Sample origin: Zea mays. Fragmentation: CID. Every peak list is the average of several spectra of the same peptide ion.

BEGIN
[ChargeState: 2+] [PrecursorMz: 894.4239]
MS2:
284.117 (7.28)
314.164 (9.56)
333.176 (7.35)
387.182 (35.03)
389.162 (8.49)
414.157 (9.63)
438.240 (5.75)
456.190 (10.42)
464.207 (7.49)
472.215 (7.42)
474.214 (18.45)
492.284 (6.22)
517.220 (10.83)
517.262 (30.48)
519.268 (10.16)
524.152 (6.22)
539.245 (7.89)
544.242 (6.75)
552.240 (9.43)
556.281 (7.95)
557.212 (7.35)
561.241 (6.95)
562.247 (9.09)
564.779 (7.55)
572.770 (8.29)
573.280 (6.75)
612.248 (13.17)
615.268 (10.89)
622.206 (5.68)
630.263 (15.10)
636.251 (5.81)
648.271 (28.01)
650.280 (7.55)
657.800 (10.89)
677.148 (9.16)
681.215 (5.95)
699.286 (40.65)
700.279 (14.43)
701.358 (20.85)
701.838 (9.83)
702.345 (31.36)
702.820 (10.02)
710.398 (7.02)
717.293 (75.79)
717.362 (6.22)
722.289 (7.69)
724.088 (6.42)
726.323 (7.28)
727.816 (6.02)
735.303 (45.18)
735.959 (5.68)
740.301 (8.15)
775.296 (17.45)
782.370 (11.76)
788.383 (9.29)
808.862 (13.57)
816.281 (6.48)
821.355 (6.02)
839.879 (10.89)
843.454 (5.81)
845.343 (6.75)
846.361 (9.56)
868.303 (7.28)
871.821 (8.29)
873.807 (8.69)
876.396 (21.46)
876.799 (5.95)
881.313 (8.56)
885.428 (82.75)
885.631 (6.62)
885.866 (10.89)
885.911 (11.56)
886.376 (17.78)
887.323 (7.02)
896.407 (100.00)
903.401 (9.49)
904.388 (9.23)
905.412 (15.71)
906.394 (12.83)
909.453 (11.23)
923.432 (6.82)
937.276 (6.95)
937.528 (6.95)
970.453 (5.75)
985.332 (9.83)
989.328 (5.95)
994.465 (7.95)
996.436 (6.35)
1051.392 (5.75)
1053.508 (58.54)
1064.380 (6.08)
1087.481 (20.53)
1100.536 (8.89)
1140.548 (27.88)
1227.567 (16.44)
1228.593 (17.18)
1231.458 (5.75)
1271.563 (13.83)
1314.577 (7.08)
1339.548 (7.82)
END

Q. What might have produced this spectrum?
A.
- TADVSSSSPAPSPSPSTGR (confidence 99%)

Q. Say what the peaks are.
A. 333.176 -> y(3), 387.182 -> b(4), 389.162 -> internal DVSS, 456.190 -> b(5)-H2O, 474.214 -> b(5), 517.262 -> y(5), 561.241 -> b(6), 562.247 -> y(12)-NH3^2, 630.263 -> b(7)-H2O, 648.271 -> b(7), 657.800 -> y(14)^2, 701.358 -> y(7), 717.293 -> b(8)-H2O, 735.303 -> b(8), 788.383 -> y(8), 885.428 -> y(9), 885.911 -> precursor-NH3^2, 903.401 -> b(10), 1053.508 -> y(11), 1087.481 -> b(12), 1140.548 -> y(12), 1227.567 -> y(13), 1271.563 -> b(14), 1314.577 -> y(14)

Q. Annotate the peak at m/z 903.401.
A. The peak at m/z 903.401 is assigned to b(10), which represents the first 10 residues (TADVSSSSPA), charge 1+.

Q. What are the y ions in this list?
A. y3, y5, y7, y8, y9, y11, y12, y13 and y14.

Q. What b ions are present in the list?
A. b4, b5, b6, b7, b8, b10, b12 and b14.